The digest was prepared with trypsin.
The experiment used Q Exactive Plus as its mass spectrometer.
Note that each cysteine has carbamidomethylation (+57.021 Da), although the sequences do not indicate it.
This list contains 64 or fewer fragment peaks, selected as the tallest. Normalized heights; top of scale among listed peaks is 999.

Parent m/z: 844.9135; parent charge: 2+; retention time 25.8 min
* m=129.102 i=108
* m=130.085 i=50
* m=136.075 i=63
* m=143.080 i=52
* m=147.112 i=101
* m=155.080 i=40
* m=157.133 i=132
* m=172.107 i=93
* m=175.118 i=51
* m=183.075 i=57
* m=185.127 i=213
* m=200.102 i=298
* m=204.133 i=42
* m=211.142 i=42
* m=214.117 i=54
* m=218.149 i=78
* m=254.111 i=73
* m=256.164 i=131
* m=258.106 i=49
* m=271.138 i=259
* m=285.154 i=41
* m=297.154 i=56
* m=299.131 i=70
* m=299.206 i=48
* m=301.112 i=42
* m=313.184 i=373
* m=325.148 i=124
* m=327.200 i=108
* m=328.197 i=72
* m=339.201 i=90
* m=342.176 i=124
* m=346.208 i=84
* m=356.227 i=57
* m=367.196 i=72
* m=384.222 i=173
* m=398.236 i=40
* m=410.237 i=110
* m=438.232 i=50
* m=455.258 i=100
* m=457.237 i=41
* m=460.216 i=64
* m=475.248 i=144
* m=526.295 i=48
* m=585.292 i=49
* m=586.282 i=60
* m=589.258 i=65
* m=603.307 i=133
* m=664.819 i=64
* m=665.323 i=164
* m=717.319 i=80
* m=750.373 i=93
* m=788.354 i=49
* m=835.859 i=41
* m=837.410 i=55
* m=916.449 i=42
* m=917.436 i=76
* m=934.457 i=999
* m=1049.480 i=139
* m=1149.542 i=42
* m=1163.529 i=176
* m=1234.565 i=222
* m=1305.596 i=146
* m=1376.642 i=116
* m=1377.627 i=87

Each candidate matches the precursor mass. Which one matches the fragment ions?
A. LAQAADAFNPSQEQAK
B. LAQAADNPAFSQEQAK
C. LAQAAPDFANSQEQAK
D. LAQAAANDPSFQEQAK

Answer: D

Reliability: 99%
Assignments: 129.102 y1-H2O, 130.085 y1-NH3, 143.080 internal AA, 147.112 y1, 157.133 a2, 172.107 internal AQ-CO, 185.127 b2, 200.102 internal AQ, 214.117 internal AAA, 218.149 y2, 258.106 internal QE, 271.138 internal AQA, 301.112 internal AND, 313.184 b3, 328.197 y3-H2O, 342.176 internal AQAA, 346.208 y3, 356.227 a4, 367.196 b4-NH3, 384.222 b4, 438.232 b5-NH3, 455.258 b5, 457.237 y4-H2O, 460.216 internal PSFQ, 475.248 y4, 526.295 b6, 585.292 y5-H2O, 586.282 y5-NH3, 589.258 internal PSFQE, 603.307 y5, 717.319 internal PSFQEQ, 750.373 y6, 837.410 y7, 916.449 y8-H2O, 917.436 y8-NH3, 934.457 y8, 1049.480 y9, 1163.529 y10, 1234.565 y11, 1305.596 y12, 1376.642 y13